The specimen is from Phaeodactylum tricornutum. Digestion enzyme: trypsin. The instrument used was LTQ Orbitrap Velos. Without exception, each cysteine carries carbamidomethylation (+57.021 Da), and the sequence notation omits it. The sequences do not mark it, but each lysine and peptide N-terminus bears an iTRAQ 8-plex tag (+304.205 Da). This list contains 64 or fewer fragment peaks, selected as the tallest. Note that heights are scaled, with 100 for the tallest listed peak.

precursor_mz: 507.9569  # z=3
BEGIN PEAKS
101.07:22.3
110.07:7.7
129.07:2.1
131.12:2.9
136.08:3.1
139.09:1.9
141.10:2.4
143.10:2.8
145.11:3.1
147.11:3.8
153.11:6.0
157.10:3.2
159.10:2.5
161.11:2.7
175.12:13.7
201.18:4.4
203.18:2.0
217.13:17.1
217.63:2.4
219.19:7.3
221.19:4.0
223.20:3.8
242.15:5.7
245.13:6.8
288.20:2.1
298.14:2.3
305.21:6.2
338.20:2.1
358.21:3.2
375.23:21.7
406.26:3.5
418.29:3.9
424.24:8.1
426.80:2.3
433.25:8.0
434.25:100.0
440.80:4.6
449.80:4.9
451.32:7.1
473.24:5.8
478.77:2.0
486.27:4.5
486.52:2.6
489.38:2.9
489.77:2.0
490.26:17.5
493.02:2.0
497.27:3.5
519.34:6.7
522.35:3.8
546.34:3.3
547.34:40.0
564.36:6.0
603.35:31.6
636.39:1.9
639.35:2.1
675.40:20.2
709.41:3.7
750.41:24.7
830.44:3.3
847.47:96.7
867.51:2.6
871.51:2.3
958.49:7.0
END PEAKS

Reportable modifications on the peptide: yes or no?
No, none.

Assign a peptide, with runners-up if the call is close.
EIQPFLDSLR (almost certain, 99%)

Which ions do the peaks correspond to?
y1 +R 175.12
y2 +L 288.20
y3 +S 375.23
y4 +D 490.26
y5 +L 603.35
y6 +F 750.41
y7 +P 847.47
y7++ 424.24
b1 +E 434.25
b2 +I 547.34
b3 +Q 675.40
y3-NH3 358.21
y4-NH3 473.24
y7-NH3 830.44
y8-NH3 958.49
a1 406.26
a2 519.34
internal PF-CO 217.13
internal IQ 242.15
internal PF 245.13
Imm-Q 101.07

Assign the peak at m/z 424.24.
m/z 424.24, ion y7++, the last 7 residues (PFLDSLR), charge 2+.